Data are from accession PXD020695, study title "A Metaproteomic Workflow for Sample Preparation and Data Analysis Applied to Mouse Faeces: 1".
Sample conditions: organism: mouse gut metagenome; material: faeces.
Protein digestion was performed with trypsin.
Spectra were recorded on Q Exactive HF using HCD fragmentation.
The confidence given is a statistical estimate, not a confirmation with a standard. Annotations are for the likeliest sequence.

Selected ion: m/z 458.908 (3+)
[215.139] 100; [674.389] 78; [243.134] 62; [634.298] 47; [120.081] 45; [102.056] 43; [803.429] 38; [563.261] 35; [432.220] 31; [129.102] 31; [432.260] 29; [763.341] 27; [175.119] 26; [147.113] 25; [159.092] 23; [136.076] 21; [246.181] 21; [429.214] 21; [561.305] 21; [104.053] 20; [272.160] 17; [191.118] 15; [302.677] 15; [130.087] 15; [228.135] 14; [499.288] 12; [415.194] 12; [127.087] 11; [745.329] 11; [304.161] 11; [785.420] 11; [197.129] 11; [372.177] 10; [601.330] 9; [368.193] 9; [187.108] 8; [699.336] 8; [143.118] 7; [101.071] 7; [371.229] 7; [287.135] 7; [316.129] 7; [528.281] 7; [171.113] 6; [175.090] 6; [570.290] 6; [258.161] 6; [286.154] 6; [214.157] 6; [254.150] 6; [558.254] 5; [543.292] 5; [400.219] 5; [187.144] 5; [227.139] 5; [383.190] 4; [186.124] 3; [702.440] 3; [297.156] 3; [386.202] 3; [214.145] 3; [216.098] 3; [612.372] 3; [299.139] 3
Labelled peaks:
175.119 → y1
304.161 → y2
432.220 → y3
563.261 → y4
634.298 → y5
763.341 → y6
228.135 → b2
386.202 → b4
499.288 → b5
612.372 → b6
286.154 → y2-H2O
287.135 → y2-NH3
415.194 → y3-NH3
745.329 → y6-H2O
297.156 → b3-H2O
368.193 → b4-H2O
254.150 → internal-SAL-H2O
272.160 → internal-SAL
400.219 → internal-QSAL
101.071 → imm Q
102.056 → imm E
104.053 → imm M
Best hit: VQSALLEAMQER
How sure: high, 99%
PTMs: none
Chemical formula: C57H99N17O20S
Matched intensity: 33%
Cleavages seen: 9 of 11
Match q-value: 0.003
Observed mass: 1373.702 Da
Residues the ladder does not order: V1-Q2, S3-A4